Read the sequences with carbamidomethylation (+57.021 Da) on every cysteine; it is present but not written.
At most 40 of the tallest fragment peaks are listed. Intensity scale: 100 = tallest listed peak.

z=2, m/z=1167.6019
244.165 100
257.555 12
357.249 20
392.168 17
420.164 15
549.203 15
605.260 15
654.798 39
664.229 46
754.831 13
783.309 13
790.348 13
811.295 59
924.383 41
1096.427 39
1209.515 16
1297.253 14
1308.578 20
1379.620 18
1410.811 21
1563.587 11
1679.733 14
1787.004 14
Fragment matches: y2+ +PK = 244.165; y3+ +L = 357.249; y14+ = 1410.811; b4+ = 420.164; b5+ +E = 549.203; b6+ +D = 664.229; b7+ +F = 811.295; b8+ +L = 924.383; b10+ +GD = 1096.427; b11+ +L = 1209.515; b11++ = 605.260; b12+ +V = 1308.578; b12++ = 654.798; b13+ +A = 1379.620; b14++ +E = 754.831; b15++ +A = 790.348; a4+ = 392.168
Putative IDs:
1) [-17.0265]-QNGHEDFLGDLVAEAVLSVLPK	firm, 99%
Chemical formula: C105H164N26O34 | Intensity explained: 87% | Bond coverage: 13 of 21 | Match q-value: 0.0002

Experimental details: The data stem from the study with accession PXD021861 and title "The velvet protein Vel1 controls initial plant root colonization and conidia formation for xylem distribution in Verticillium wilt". Organism of origin: Verticillium dahliae JR2. Experimental condition: strain: JR2; material: mycelium; medium: potato dextrose medium; time: 72 h growth; extract: GFP-Trap affinity pull-down. enzyme=trypsin. Measured on Q Exactive HF. These are deconvoluted peaks, so an ion of higher charge, the precursor included, can appear at its 1+ m/z.